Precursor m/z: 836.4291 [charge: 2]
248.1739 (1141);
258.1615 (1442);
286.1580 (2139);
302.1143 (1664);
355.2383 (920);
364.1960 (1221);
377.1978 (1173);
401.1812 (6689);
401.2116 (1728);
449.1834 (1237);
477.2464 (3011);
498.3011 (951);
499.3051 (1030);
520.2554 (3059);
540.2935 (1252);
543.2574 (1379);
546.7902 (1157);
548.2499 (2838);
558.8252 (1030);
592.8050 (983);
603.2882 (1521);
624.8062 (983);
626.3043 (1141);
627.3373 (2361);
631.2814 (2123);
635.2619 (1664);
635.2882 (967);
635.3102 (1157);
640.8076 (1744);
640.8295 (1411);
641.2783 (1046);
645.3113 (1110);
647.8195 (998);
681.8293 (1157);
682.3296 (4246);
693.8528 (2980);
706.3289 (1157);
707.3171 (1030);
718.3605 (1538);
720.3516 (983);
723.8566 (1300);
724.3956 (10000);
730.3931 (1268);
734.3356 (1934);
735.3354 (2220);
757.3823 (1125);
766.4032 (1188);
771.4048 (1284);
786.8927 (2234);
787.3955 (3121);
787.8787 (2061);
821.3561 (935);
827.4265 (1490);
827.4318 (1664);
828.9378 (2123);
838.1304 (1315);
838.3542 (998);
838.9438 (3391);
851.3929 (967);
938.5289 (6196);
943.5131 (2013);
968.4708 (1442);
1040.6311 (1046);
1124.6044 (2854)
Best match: VWDFWTLPEHITK
P(correct): 99%
Modified residues: none
Monoisotopic mass: 1670.8457 Da
Mass error: -1.2 ppm
Precursor neutral mass: 1670.844 Da
Stretches of unproven order: T6-L7, H10-K13
Annotated peaks: a2 258.1615, b2 286.1580, b3 401.1812, internal WDF 449.1834, internal LPEH 477.2464, y4 498.3011, a4 520.2554, b4 548.2499, y5 627.3373, internal WDFW 635.2619, y11^2 693.8528, a5 706.3289, y6 724.3956, b5 734.3356, y12^2 786.8927, y12^2 iso1 787.3955, precursor-H2O^2 827.4265, y8 938.5289, y9 1124.6044

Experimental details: The sample was obtained from Flavobacterium sp. F52. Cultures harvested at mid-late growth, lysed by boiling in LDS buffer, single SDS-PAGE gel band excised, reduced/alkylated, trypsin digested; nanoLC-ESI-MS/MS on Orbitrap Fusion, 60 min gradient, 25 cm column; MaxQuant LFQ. Sample conditions: strain: DSM2064 (UW101); material: whole cells; medium: minimal A medium with xyloglucan. Digestion enzyme: trypsin. Source instrument: Orbitrap Fusion.